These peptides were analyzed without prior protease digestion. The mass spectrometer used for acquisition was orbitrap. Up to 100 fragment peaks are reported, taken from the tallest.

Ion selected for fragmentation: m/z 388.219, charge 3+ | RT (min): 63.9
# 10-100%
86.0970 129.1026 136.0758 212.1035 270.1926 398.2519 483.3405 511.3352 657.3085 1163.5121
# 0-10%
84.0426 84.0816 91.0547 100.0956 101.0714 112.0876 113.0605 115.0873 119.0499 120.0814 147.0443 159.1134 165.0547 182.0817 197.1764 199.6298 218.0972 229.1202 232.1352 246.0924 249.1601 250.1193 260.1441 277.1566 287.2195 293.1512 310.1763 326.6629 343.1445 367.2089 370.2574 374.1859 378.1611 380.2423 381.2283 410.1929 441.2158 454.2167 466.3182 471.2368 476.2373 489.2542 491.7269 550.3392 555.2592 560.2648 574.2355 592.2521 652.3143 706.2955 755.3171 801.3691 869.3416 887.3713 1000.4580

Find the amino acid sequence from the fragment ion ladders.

Precursor m/z = 388.219, charge = 3+, neutral mass = 1161.635 Da.

From the C-terminus, the y series, with water plus one proton (19.018) as its origin:
y1 182.0817: +163.0639 = Y
y2 310.1763: +128.0946 = K
y3 441.2158: +131.0395 = M
y4 555.2592: +114.0434 = N
y5 652.3143: +97.0551 = P
The gap from the last y ion to the whole peptide (MH+) is 510.33, which corresponds to an open gap

b ladder as read from the N-terminus, with a proton (1.007) as the base:
b2 270.1926: +269.1853 = a mass that would fit L/I + R
b3 398.2519: +128.0593 = Q
b4 511.3352: +113.0833 = L/I

So far the sequence reads [269.1853 Da]QLPNMKY, with masses in place of the unread parts. Each L may be isoleucine.

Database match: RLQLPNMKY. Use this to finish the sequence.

Gap 269.1853 -> RL (269.185)
Whole peptide: calculated 1161.633 Da, measured 1161.635.

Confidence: near certain
Peak assignments: immonium Y at 136.0758, immonium L/I at 86.0970, b3 at 398.2519, a4 at 483.3405, internal PN at 212.1035, b4 at 511.3352, b2 at 270.1926, immonium K-17 at 84.0816, y5 at 652.3143, y2 at 310.1763, y1 at 182.0817, a3 at 370.2574, internal PNM at 343.1445, immonium Q at 101.0714, internal MK at 260.1441, y4 at 555.2592, y5^2 at 326.6629, y3 at 441.2158, internal PNMK at 471.2368, b3^2 at 199.6298, y2-17 at 293.1512, b3-17 at 381.2283, immonium R-17 at 112.0876, internal NM-28 at 218.0972, internal NM at 246.0924, b3-18 at 380.2423, internal NMK at 374.1859